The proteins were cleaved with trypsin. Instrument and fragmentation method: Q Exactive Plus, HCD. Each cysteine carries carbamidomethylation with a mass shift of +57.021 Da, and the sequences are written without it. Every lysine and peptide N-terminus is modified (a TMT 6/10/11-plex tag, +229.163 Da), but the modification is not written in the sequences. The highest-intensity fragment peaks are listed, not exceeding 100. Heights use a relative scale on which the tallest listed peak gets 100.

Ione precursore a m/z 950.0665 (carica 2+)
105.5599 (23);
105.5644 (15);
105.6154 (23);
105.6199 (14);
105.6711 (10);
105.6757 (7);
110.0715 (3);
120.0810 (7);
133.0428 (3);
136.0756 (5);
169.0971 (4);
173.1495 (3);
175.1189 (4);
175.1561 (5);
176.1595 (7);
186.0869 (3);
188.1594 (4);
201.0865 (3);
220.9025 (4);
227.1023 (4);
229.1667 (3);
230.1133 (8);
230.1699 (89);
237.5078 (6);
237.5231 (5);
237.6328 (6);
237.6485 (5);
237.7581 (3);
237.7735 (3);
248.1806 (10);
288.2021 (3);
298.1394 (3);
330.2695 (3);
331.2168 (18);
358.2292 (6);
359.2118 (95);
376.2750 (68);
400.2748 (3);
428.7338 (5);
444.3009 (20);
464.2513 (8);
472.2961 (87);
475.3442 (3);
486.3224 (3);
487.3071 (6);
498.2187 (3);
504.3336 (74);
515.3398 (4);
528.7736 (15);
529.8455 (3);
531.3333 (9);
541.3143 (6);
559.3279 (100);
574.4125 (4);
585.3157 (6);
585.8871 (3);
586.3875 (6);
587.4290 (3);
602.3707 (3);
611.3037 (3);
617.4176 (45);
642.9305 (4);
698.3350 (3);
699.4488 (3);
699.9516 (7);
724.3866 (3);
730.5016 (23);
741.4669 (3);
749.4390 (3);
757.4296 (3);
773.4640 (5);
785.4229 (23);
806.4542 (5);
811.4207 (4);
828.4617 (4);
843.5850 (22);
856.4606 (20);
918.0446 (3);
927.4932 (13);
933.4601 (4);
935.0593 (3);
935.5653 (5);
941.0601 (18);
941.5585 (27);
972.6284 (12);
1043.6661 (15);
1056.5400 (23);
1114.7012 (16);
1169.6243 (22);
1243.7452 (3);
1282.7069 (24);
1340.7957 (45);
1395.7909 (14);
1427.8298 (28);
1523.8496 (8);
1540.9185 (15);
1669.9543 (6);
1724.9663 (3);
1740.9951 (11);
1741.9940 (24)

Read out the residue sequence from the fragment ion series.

The precursor is at m/z 950.0665, its charge is 2+, and its neutral mass is 1898.118 Da.

y-ion ladder, read starting at the C-terminus, from H2O plus a proton (19.018):
y1 376.2750: +357.2572 = K(+229.16)
y2 504.3336: +128.0586 = Q
y3 617.4176: +113.0840 = L/I
y4 730.5016: +113.0840 = L/I
y5 843.5850: +113.0834 = L/I
y6 972.6284: +129.0434 = E
y7 1043.6661: +71.0377 = A
y8 1114.7012: +71.0351 = A
y9 1243.7452: +129.0440 = E
y10 1340.7957: +97.0505 = P
y11 1427.8298: +87.0341 = S
y12 1540.9185: +113.0887 = L/I
End of the y ladder to MH+: 358.21 = E with the terminal +229.16

We read the b series from the N-terminus, starting from a proton (1.007):
b1 359.2118: +358.2045 = E with the terminal +229.16
b2 472.2961: +113.0843 = L/I
b3 559.3279: +87.0318 = S
b5 785.4229: +226.0950 = tentatively E + P, order unknown
b6 856.4606: +71.0377 = A
b7 927.4932: +71.0326 = A
b8 1056.5400: +129.0468 = E
b9 1169.6243: +113.0843 = L/I
b10 1282.7069: +113.0826 = L/I
b11 1395.7909: +113.0840 = L/I
b12 1523.8496: +128.0587 = Q
What is left from the last b ion to MH+ less water: 357.27 = K(+229.16)

Peptide matched to the spectrum: EISPEAAELLIQK, computed mass 1898.113 Da. Note that the steps do not separate L from I.

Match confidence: 99%
Peak annotations:
internal-EA: 201.0865
internal-PE: 227.1023
intact tag: 230.1699
internal-PEA: 298.1394
a1: 331.2168
b1: 359.2118
y1: 376.2750
a2: 444.3009
b2: 472.2961
y2-H2O: 486.3224
y2-NH3: 487.3071
internal-PEAAE: 498.2187
y2: 504.3336
a3: 531.3333
b3-H2O: 541.3143
b3: 559.3279
internal-PEAAEL: 611.3037
y3: 617.4176
y4: 730.5016
a5: 757.4296
b5: 785.4229
a6: 828.4617
y5: 843.5850
b6: 856.4606
b7: 927.4932
p-H2O++: 941.0601
p-H2O++ isotope: 941.5585
y6: 972.6284
y7: 1043.6661
b8: 1056.5400
y8: 1114.7012
b9: 1169.6243
y9: 1243.7452
b10: 1282.7069
y10: 1340.7957
b11: 1395.7909
y11: 1427.8298
b12: 1523.8496
y12: 1540.9185